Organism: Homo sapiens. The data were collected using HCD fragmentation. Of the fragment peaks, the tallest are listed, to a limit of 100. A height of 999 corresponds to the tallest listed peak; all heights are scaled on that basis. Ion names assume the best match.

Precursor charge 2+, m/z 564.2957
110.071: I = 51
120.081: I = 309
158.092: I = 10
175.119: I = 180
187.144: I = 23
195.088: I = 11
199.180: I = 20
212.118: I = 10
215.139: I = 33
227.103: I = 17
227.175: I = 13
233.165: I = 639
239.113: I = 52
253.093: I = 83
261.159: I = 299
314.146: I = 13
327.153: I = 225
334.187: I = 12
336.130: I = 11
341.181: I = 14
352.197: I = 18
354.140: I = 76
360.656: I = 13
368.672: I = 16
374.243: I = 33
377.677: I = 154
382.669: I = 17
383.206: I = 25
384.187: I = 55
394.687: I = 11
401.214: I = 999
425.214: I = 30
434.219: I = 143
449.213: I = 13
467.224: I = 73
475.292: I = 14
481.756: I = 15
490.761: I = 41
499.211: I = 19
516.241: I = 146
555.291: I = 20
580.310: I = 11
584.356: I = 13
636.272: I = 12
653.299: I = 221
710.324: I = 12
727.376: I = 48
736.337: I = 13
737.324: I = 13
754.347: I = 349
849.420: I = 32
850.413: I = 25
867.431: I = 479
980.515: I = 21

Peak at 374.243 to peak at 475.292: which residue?
The gap amounts to 101.049; the matching residue is threonine (T) at residue mass 101.048.

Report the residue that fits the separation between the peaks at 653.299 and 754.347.
The distance between the peaks is 101.048, which fits the residue mass of threonine (T), 101.048.

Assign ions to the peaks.
m/z 175.119: y1
m/z 401.214: y3
m/z 516.241: y4
m/z 653.299: y5
m/z 327.153: y5^2
m/z 754.347: y6
m/z 377.677: y6^2
m/z 867.431: y7
m/z 434.219: y7^2
m/z 980.515: y8
m/z 490.761: y8^2
m/z 261.159: b2
m/z 374.243: b3
m/z 475.292: b4
m/z 727.376: b6
m/z 158.092: y1-17
m/z 383.206: y3-18
m/z 384.187: y3-17
m/z 499.211: y4-17
m/z 636.272: y5-17
m/z 736.337: y6-18
m/z 737.324: y6-17
m/z 368.672: y6-18^2
m/z 849.420: y7-18
m/z 425.214: y7-18^2
m/z 481.756: y8-18^2
m/z 233.165: a2
m/z 555.291: precursor-18^2
m/z 187.144: LT-28 internal
m/z 199.180: IL-28 internal
m/z 215.139: LT internal
m/z 227.103: PE internal
m/z 227.175: IL internal
m/z 239.113: TH internal
m/z 253.093: HD internal
m/z 334.187: LTH-18 internal
m/z 336.130: THD-18 internal
m/z 352.197: LTH internal
m/z 354.140: THD internal
m/z 467.224: LTHD internal
m/z 110.071: immonium H
m/z 120.081: immonium F

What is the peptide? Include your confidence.
FILTHDPER
Est. probability: 0.99

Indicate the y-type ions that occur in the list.
y1, y3, y4, y5, y6, y7 and y8.

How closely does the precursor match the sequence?
We calculate m/z 564.2958, so the error is -0.2 ppm.

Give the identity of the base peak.
The m/z 401.214 peak is y3, meaning the last 3 residues (PER), charge 1+.